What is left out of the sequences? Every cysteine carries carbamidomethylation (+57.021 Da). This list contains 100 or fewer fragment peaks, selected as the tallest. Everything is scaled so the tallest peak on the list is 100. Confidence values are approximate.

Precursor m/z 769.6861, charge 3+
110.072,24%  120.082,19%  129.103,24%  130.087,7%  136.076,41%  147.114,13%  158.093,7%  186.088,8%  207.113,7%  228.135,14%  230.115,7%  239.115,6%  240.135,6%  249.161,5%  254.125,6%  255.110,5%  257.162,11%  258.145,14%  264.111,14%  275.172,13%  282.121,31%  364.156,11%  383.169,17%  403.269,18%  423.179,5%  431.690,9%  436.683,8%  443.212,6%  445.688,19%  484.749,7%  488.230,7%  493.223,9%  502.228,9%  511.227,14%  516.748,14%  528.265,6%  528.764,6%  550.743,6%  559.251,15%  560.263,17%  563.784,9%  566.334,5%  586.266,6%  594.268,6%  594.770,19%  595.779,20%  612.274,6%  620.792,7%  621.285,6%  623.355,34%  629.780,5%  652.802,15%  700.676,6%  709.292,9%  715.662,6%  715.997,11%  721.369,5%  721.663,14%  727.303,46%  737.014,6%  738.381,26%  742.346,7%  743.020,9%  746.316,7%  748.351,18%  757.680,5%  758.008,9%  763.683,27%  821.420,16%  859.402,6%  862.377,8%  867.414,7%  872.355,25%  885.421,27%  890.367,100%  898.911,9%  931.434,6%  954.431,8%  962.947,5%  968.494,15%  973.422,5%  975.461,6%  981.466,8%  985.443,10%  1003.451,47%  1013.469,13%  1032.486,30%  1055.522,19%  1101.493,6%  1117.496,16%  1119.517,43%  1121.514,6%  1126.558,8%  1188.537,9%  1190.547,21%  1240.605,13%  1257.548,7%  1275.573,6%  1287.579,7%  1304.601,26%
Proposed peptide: SGHTQTDYINASFM(ox)DGYKQK (confidence 99%)
Share of listed intensity explained: 87%
Backbone bonds with an ion: 18 of 19
Source protein: Tyrosine-protein phosphatase non-receptor type 9 (PTPN9, P43378)
Taxon: Homo sapiens
Assignments: 110.072 imm(H), 120.082 imm(F), 129.103 y1-H2O, 130.087 y1-NH3, 136.076 imm(Y), 147.114 y1, 158.093 int NA-CO, 186.088 int NA, 228.135 int IN, 230.115 int TQ, 239.115 int HT, 254.125 a3, 257.162 y2-H2O, 258.145 y2-NH3, 264.111 b3-H2O, 275.172 y2, 282.121 b3, 364.156 b7++, 383.169 b4, 403.269 y3, 436.683 b8-H2O++, 443.212 y7++, 445.688 b8++, 484.749 y8-CH4SO++, 502.228 b9++, 511.227 b5, 516.748 y8++, 528.265 y9-CH4SO++, 528.764 y9-CH4SO++ isotope, 550.743 b10-NH3++, 559.251 b10++, 560.263 y9++, 563.784 y10-CH4SO++, 566.334 y4, 594.268 b6-H2O, 594.770 b11++, 595.779 y10++, 612.274 b6, 623.355 y5, 629.780 b12-NH3++, 652.802 y11++, 709.292 b7-H2O, 721.663 y18+++, 727.303 b7, 738.381 y6, 748.351 precursor-CH4SO+++, 763.683 precursor-H2O+++, 821.420 y7-CH4SO, 862.377 a8, 867.414 y7-H2O, 872.355 b8-H2O, 885.421 y7, 890.367 b8, 898.911 y15++, 954.431 y16-NH3++, 962.947 y16++, 968.494 y8-CH4SO, 975.461 a9, 981.466 y17-CH4SO++, 985.443 b9-H2O, 1003.451 b9, 1013.469 y17++, 1032.486 y8, 1055.522 y9-CH4SO, 1117.496 b10, 1119.517 y9, 1126.558 y10-CH4SO, 1188.537 b11, 1190.547 y10, 1240.605 y11-CH4SO, 1257.548 b12-H2O, 1275.573 b12, 1287.579 y11-NH3, 1304.601 y11

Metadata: The analysed material came from Homo sapiens. The peptides result from digestion with trypsin. Peptide fragmentation: HCD.